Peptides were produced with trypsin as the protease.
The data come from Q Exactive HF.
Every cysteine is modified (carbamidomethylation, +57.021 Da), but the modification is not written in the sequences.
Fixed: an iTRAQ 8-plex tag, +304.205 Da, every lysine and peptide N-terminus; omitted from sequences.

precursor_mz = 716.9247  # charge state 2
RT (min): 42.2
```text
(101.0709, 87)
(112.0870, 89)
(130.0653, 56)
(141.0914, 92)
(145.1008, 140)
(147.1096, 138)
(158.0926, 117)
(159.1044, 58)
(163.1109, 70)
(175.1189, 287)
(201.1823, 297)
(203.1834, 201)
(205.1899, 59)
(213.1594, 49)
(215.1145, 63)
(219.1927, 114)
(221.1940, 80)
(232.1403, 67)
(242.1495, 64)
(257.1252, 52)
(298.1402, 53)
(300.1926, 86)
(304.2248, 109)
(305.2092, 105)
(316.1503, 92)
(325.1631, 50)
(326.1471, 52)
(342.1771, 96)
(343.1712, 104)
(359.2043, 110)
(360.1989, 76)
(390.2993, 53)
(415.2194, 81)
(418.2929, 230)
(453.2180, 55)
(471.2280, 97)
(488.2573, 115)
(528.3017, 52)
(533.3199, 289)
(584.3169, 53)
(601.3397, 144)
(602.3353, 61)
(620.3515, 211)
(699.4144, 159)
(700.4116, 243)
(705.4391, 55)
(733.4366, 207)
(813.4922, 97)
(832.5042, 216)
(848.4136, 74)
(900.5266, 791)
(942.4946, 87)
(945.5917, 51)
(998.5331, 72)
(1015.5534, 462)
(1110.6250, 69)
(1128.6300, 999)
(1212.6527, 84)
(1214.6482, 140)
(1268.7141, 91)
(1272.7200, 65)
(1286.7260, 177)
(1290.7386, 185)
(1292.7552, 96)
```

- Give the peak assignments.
    175.1189 y1
  232.1403 y2
  360.1989 y3
  488.2573 y4
  601.3397 y5
  700.4116 y6
  813.4922 y7
  900.5266 y8
  1015.5534 y9
  418.2929 b1
  533.3199 b2
  620.3515 b3
  733.4366 b4
  832.5042 b5
  945.5917 b6
  158.0926 y1-NH3
  215.1145 y2-NH3
  343.1712 y3-NH3
  471.2280 y4-NH3
  584.3169 y5-NH3
  998.5331 y9-NH3
  390.2993 a1
  705.4391 a4
  213.1594 int. IV
  242.1495 int. IQ
  257.1252 int. QQ
  298.1402 int. DSI-H2O
  300.1926 int. SIV
  316.1503 int. DSI
  415.2194 int. DSIV
  101.0709 imm(Q)
  112.0870 imm(R-NH3)

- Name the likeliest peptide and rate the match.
  LDSIVIQQGR [0.99]

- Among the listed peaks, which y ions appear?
  y1, y2, y3, y4, y5, y6, y7, y8 and y9.

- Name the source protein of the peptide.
  SNF2 related chromatin remodeling ATPase 1 (SMARCA1, A0A452E1D0), residues 686 to 695 (other genes whose proteins hold it: 3).